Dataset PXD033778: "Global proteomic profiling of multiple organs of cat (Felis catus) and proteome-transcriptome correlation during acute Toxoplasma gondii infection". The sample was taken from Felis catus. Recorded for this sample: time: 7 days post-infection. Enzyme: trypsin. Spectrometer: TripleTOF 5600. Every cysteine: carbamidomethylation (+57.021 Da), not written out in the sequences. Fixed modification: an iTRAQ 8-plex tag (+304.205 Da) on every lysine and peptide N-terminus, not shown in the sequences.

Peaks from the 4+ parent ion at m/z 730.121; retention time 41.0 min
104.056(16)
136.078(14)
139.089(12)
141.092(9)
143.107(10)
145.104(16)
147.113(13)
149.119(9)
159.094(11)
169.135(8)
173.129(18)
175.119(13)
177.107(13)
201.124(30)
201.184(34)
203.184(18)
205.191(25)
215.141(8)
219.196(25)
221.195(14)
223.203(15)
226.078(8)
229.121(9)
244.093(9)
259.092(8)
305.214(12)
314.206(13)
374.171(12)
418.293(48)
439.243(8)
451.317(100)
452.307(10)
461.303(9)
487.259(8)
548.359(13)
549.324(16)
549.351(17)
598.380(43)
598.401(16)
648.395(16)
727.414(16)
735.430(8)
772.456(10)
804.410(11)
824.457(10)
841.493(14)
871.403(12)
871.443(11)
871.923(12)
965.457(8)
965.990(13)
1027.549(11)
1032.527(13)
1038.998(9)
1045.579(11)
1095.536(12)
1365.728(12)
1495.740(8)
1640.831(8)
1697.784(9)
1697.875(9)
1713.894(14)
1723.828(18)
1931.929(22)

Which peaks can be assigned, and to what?
451.317,y1+
598.380,y2+
1045.579,y6+
418.293,b1+
648.395,b3+
735.430,b4+
1365.728,b9+
1640.831,b12+
871.443,b13++
965.457,b15++
1038.998,b16++
824.457,y4-NH3+
1027.549,y6-H2O+
1723.828,b13-H2O+
305.214,whole tag

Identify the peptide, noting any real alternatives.
LMVSMLDRDMSGTMGFNEFK [99%]

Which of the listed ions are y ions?
y1, y2 and y6.

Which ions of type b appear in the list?
b1, b3, b4, b9, b12, b13, b15 and b16.

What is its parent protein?
EF-hand domain-containing protein (SRI, A0ABI7WBZ3), residues 126 to 145.

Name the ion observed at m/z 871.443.
m/z 871.443 = b13++; the first 13 residues (LMVSMLDRDMSGT), charge 2+.